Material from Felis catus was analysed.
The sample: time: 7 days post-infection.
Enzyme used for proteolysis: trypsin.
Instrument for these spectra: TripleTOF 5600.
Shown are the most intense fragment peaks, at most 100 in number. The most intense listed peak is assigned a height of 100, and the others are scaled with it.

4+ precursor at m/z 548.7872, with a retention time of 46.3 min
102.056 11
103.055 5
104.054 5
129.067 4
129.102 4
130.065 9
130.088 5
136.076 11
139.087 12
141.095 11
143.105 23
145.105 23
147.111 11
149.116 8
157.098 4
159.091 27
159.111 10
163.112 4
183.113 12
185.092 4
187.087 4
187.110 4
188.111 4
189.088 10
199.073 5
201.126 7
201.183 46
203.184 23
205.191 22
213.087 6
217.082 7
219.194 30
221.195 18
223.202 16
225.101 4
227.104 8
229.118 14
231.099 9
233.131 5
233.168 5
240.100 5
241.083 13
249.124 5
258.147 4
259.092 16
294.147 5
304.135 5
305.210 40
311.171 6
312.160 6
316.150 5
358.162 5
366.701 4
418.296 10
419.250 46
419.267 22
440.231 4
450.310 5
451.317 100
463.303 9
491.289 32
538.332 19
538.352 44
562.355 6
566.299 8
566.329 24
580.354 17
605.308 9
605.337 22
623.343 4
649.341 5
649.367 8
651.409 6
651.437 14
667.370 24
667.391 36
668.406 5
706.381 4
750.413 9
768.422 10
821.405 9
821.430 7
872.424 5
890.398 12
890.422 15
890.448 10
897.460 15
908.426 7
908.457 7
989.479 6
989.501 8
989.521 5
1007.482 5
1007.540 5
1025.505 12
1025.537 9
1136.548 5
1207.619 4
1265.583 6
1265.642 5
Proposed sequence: [iTRAQ8plex]-WNTDSVEEFLSEK[iTRAQ8plex] [secure, 99%]
Molecular formula: C84[13C]14H150N22[15N]2O32
Precursor error: -2.8 ppm
Intensity explained: 29%
Bond coverage: 9 of 12
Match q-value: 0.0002
Species: Felis catus
Precursor neutral mass: 2191.120 Da
Peak assignments: immonium E (102.06), immonium W (159.09), whole tag (305.21), internal-SVE (316.15), internal-VEE (358.16), y_1 (451.32), a_1 (463.30), b_1 (491.29), y_2-H2O (562.36), y_2 (580.35), b_2 (605.34), y_3 (667.39), b_3 (706.38), b_4 (821.41), b_5-H2O (890.42), b_6-H2O (989.50), b_7 (1136.55), b_8 (1265.58)